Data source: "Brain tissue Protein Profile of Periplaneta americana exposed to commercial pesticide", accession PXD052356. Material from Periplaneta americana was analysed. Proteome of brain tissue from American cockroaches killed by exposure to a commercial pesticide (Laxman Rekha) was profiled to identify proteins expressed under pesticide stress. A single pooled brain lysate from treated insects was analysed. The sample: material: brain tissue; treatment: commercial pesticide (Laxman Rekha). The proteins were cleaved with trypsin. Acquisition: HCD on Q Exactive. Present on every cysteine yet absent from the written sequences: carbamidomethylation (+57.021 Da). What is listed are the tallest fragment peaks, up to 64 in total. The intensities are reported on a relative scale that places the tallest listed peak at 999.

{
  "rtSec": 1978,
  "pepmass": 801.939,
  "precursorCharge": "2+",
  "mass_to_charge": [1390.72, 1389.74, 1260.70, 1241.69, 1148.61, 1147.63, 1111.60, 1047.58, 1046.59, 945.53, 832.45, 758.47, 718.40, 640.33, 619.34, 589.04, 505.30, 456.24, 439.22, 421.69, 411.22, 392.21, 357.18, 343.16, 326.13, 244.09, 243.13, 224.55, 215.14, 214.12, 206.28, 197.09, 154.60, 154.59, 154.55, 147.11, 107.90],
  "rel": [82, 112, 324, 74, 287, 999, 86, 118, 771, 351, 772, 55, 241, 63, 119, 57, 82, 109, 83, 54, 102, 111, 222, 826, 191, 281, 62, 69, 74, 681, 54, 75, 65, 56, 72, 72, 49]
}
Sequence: VNELTTINVNLSSAK
Conf.: 0.99
Calculated mass: 1601.8625 Da; Matched intensity: 84%; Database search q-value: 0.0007; Measured neutral mass: 1601.863 Da; Order not shown by the fragments: V1-N2, S12-A14
What each peak is: y11 at 1147.63, b3 at 343.16, y8 at 832.45, y10 at 1046.59, b2 at 214.12, y9 at 945.53, y12 at 1260.70, internal-NE at 244.09, y7 at 718.40, internal-NEL at 357.18, b3-NH3 at 326.13, y6 at 619.34, y13 at 1389.74, y4 at 392.21, b4 at 456.24, b4-NH3 at 439.22, y5 at 505.30, b2-NH3 at 197.09, internal-LT at 215.14, y1 at 147.11, b6-H2O at 640.33, internal-EL at 243.13